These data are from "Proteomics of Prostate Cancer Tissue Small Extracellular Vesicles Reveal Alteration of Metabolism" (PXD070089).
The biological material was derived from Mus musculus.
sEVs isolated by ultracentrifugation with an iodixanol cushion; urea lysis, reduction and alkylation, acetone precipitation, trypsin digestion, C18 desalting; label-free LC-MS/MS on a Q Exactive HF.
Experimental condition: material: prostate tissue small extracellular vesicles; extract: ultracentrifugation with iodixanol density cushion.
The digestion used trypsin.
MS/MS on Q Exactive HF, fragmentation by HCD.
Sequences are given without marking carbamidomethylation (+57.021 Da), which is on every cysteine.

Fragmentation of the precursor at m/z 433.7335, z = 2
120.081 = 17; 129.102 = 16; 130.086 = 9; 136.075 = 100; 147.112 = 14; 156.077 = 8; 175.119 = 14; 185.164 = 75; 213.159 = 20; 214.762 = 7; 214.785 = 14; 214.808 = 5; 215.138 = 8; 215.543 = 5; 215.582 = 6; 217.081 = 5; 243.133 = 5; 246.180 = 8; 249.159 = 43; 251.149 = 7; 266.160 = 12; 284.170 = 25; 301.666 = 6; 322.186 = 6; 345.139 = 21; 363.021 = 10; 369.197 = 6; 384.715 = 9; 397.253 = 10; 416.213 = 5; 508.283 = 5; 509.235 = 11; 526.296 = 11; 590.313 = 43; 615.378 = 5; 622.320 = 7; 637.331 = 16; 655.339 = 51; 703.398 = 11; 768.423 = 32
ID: YLSEQVK (firm)
Modified residues: none
Formula: C39H63N9O13
Precursor error: -2.4 ppm
Bond coverage: 4 of 6
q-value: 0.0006
Precursor neutral mass: 865.452 Da
Cleavage: one end was not made by the enzyme
Order taken from the database: S3-Q5
Peaks accounted for:
* 129.102 = y1-H2O
* 130.086 = y1-NH3
* 136.075 = imm. Y
* 147.112 = y1
* 246.180 = y2
* 249.159 = a2
* 345.139 = int. SEQ
* 590.313 = y5
* 703.398 = y6